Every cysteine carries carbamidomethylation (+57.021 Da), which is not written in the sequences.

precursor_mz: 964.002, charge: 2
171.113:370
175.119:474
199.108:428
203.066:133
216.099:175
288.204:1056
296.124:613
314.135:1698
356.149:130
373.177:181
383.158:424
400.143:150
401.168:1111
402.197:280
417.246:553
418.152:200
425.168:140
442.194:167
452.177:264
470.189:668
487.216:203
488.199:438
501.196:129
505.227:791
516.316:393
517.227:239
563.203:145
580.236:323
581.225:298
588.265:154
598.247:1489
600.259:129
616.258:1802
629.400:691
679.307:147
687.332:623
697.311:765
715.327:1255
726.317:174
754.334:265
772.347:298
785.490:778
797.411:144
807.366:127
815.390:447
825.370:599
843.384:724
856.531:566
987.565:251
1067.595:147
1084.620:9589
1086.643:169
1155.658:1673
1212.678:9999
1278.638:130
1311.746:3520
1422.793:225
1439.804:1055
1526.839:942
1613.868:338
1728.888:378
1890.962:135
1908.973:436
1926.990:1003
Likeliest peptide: PTDSSQVGAPMAGVLVELR
Est. probability: 99%
Next best: none close
Modified residues: none; Molecular formula: C82H139N23O28S; Share of listed intensity explained: 90%; Bond coverage: 16 of 18; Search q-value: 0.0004; From protein: Pyruvate carboxylase (SMACR_05967, A0A8S8ZUM7); Termini: one end was not made by the enzyme
Fragment matches: 1212.68 = y12; 1084.62 = y10; 1311.75 = y13; 616.26 = b6; 314.14 = b3; 1155.66 = y11; 598.25 = b6-H2O; 715.33 = b7; 401.17 = b4; 288.20 = y2; 1439.80 = y14; 1926.99 = prec; 1526.84 = y15; 785.49 = y7; 697.31 = b7-H2O; 843.38 = b9; 629.40 = y5; 470.19 = b5-H2O; 687.33 = a7; 296.12 = b3-H2O; 825.37 = b9-H2O; 856.53 = y8; 417.25 = y3; 175.12 = y1; 815.39 = a9; 488.20 = b5; 199.11 = b2; 383.16 = b4-H2O; 516.32 = y4; 1728.89 = y17; 171.11 = a2; 1613.87 = y16; 772.35 = b8; 402.20 = internal-SSQV; 754.33 = b8-H2O; 987.57 = y9; 216.10 = internal-SQ; 588.27 = a6; 1067.60 = y10-NH3; 203.07 = internal-DS

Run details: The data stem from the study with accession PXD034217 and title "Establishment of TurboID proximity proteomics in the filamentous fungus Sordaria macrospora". This sample is of Sordaria macrospora origin. Recorded for this sample: material: mycelium; medium: Sordaria Westergaard's medium with 50 nM biotin and 40 mg/L arginine; time: 4 days growth; treatment: biotin boost 10 µM, 30 min; extract: biotin affinity purification (Strep-Tactin). The peptides result from digestion with trypsin. The instrument used was Q Exactive HF. Processing: isotope clusters collapsed and converted to charge 1; other peaks left as measured.